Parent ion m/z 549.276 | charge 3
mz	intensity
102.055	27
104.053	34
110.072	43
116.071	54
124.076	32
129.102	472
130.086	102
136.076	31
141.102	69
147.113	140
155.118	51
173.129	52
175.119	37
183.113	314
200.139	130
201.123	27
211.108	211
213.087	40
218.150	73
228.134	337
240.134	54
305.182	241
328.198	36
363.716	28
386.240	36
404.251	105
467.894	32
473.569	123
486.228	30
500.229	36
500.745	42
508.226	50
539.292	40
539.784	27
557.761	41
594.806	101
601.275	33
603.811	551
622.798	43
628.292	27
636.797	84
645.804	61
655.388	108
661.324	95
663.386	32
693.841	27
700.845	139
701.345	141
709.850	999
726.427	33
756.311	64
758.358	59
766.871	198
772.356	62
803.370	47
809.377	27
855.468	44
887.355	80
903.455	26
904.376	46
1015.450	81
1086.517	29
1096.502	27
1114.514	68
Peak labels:
  147.113 y1
  218.150 y2
  305.182 y3
  404.251 y4
  663.386 y6
  539.292 y9++
  603.811 y10++
  661.324 y11++
  709.850 y12++
  473.569 y12+++
  766.871 y13++
  228.134 b2
  129.102 y1-H2O
  130.086 y1-NH3
  201.123 y2-NH3
  386.240 y4-H2O
  903.455 y8-H2O
  594.806 y10-H2O++
  700.845 y12-H2O++
  701.345 y12-NH3++
  758.358 y13-NH3++
  211.108 b2-NH3
  200.139 a2
  213.087 int(PD)
  756.311 int(PDEREE)
  102.055 immonium E
  104.053 immonium M
Putative peptide: INPDEREEMKVSAK
Confidence: 99%
Other candidates: none in contention
Mods: none
Molecular formula: C68H116N20O25S
Matched intensity: 70%
Neutral mass: 1644.806 Da
Residues the ladder does not order: R6-E8, M9-K10

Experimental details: The biological material was derived from Homo sapiens. Sample conditions: material: cell line; strain: PEO1. Proteins were cut into peptides with trypsin. Fragmentation technique: HCD.